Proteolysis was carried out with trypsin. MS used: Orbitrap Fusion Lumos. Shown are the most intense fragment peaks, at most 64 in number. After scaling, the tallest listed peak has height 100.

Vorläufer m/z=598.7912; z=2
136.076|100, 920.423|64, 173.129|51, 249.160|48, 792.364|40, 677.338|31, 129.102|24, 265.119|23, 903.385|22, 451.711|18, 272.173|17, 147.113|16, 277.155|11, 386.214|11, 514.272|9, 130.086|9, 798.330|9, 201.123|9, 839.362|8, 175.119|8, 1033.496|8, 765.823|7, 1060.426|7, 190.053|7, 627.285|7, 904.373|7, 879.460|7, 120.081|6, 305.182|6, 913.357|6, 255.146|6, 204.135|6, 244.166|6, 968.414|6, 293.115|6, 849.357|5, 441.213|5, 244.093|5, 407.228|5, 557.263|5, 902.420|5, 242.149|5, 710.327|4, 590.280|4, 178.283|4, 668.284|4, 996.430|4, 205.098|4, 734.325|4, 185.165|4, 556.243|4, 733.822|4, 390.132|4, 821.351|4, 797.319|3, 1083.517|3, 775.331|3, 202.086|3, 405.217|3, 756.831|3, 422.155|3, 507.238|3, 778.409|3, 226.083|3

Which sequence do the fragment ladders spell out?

Since the precursor at m/z 598.7912 has charge 2+, its neutral mass is 1195.568 Da.

Reading the y ions from the C-terminus, with water plus a proton (19.018) as the start:
y1 175.119: +156.101 = R
y2 272.173: +97.054 = P
y3 386.214: +114.041 = N
y4 514.272: +128.058 = Q
y5 677.338: +163.066 = Y
y6 792.364: +115.026 = D
y7 920.423: +128.059 = Q
y8 1033.496: +113.073 = L/I
Intact peptide (MH+) less the final y ion: 163.08 = Y

b ions: N-terminus first, starting mass one proton (1.007):
b2 277.155: +276.148 = possibly L/I + Y
b3 405.217: +128.062 = Q

The peptide matched here is YLQDYQNPR; its mass is calculated as 1195.562 Da. Note that the steps do not separate L from I.

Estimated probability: 99%
Interpreted peaks: immonium Y at 136.076 | y(1) at 175.119 | int. LQ at 242.149 | int. QD at 244.093 | a(2) at 249.160 | y(2)-NH3 at 255.146 | y(2) at 272.173 | b(2) at 277.155 | y(3) at 386.214 | b(3) at 405.217 | y(7)-H2O++ at 451.711 | y(4) at 514.272 | precursor-NH3++ at 590.280 | y(5) at 677.338 | y(6)-NH3 at 775.331 | y(6) at 792.364 | y(7)-H2O at 902.420 | y(7)-NH3 at 903.385 | y(7) at 920.423 | y(8) at 1033.496